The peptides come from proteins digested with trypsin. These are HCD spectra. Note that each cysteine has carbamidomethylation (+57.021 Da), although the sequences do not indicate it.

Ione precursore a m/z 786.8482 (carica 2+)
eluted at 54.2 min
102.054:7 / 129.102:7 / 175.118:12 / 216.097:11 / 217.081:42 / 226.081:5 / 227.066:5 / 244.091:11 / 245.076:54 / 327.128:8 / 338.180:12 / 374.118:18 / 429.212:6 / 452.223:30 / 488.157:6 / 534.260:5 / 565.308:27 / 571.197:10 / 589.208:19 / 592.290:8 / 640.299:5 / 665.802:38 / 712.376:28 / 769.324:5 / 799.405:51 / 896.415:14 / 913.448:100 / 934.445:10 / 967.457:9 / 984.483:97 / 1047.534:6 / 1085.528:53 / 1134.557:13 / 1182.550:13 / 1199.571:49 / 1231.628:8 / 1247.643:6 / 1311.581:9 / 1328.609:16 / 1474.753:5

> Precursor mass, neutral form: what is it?
Evaluating 2 × (m/z − 1.00728) gives 1571.682 Da.

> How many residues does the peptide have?
13 residues in total.

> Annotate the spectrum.
immonium E: 102.054
y1: 175.118
internal-NT: 216.097
a2: 217.081
internal-EN-H2O: 226.081
b2-H2O: 227.066
internal-EN: 244.091
b2: 245.076
y2: 338.180
b3: 374.118
y3: 452.223
b4: 488.157
y9-H2O^2: 534.260
y4: 565.308
b5-H2O: 571.197
b5: 589.208
y5: 712.376
y6: 799.405
y7-NH3: 896.415
y7: 913.448
y8-NH3: 967.457
y8: 984.483
y9: 1085.528
y10-NH3: 1182.550
y10: 1199.571
y11-NH3: 1311.581
y11: 1328.609

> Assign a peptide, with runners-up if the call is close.
  DEENTANSFLNYR, probability 99%
Further peaks fit a co-eluting peptide: GNKEPNPM[+15.9949]VQLSIQDVTQESK/3 at m/z 786.72, with y5 592.290, b6 640.299, y8 934.445, y10 1134.557, y11 1247.643